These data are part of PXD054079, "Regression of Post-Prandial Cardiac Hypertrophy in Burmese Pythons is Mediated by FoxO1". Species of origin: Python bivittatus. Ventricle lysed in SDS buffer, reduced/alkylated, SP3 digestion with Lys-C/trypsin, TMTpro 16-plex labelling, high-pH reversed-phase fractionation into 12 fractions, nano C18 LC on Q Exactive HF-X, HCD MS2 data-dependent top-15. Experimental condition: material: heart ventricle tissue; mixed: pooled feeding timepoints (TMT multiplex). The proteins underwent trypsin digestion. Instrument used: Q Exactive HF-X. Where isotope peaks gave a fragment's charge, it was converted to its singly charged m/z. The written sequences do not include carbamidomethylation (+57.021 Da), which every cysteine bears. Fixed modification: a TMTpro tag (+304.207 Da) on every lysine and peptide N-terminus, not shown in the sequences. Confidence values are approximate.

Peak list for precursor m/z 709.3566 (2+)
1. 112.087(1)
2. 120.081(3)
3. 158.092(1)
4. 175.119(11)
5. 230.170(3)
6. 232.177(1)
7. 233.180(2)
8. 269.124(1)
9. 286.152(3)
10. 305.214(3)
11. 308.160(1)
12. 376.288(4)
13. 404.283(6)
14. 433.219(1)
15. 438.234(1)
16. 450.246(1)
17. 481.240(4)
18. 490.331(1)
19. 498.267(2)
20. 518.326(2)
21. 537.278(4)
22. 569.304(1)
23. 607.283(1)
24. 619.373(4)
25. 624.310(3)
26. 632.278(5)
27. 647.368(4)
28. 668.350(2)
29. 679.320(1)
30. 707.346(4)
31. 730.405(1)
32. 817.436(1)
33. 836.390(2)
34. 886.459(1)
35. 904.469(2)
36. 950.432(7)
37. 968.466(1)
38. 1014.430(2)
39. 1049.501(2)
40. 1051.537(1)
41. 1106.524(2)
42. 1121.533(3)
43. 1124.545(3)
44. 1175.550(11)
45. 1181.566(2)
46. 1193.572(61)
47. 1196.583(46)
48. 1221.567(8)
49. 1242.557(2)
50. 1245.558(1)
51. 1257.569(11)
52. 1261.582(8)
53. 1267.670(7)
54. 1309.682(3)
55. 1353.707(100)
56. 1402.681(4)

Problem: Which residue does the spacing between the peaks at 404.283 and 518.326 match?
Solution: The step is 114.043; asparagine (N) has residue mass 114.043 and matches it.

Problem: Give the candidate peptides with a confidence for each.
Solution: VNEM[+15.9949]SSFQR
Estimated probability: 0.99

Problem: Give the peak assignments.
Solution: 175.119 = y1; 450.246 = y3; 537.278 = y4; 624.310 = y5; 1014.430 = y8; 404.283 = b1; 518.326 = b2; 647.368 = b3; 968.466 = b6; 158.092 = y1-NH3; 286.152 = y2-NH3; 433.219 = y3-NH3; 607.283 = y5-NH3; 707.346 = y6-CH4SO; 836.390 = y7-CH4SO; 950.432 = y8-CH4SO; 730.405 = b4-CH4SO; 817.436 = b5-CH4SO; 904.469 = b6-CH4SO; 1051.537 = b7-CH4SO; 376.288 = a1; 490.331 = a2; 619.373 = a3; 112.087 = imm. R-NH3; 120.081 = imm. F; 305.214 = tag ion

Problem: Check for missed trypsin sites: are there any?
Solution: No, none.

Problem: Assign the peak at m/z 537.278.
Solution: m/z 537.278 is due to y4, that is, the last 4 residues (SFQR), charge 1+.